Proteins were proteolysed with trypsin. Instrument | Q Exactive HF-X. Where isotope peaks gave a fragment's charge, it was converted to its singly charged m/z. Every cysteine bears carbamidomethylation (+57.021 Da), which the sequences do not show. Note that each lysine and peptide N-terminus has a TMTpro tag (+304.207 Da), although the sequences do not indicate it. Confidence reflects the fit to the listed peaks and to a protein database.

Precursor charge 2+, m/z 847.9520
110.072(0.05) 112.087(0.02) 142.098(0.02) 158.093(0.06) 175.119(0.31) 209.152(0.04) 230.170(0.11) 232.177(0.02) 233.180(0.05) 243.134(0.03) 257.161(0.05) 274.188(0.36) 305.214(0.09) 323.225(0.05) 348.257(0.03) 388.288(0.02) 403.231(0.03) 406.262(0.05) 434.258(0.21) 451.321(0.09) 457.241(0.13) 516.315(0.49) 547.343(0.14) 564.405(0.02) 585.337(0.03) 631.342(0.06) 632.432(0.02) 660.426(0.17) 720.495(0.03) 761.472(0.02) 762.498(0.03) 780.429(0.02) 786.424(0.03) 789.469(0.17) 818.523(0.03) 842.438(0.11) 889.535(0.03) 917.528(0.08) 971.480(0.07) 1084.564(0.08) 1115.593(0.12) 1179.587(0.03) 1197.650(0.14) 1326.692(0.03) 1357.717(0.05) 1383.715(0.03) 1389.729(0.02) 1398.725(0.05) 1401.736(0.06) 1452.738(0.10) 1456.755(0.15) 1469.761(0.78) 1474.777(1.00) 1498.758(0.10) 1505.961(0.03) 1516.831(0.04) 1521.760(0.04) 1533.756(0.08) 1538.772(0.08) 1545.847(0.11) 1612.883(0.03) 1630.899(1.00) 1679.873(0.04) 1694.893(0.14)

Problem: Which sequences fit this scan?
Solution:
1. ELLEQM(ox)DLEVR (99%)

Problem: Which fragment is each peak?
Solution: 112.09: immonium R-NH3, 158.09: y1-NH3, 175.12: y1, 257.16: y2-NH3, 274.19: y2, 305.21: cleaved tag, 403.23: y3, 406.26: a1, 434.26: b1, 516.32: y4, 547.34: b2, 631.34: y5, 632.43: a3, 660.43: b3, 761.47: a4, 789.47: b4, 842.44: y7-CH4SO, 889.54: a5, 917.53: b5, 971.48: y8-CH4SO, 1084.56: y9-CH4SO, 1115.59: b7-CH4SO, 1179.59: b7, 1197.65: y10-CH4SO, 1357.72: b9-CH4SO, 1694.89: prec

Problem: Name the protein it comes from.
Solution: Vesicle transport through interaction with t-SNAREs homolog 1A (VTI1A, Q96AJ9), residues 50 to 60.

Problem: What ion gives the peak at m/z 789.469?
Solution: The m/z 789.469 peak is b4, meaning the first 4 residues (ELLE), charge 1+.

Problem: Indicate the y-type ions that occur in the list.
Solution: y1, y2, y3, y4 and y5.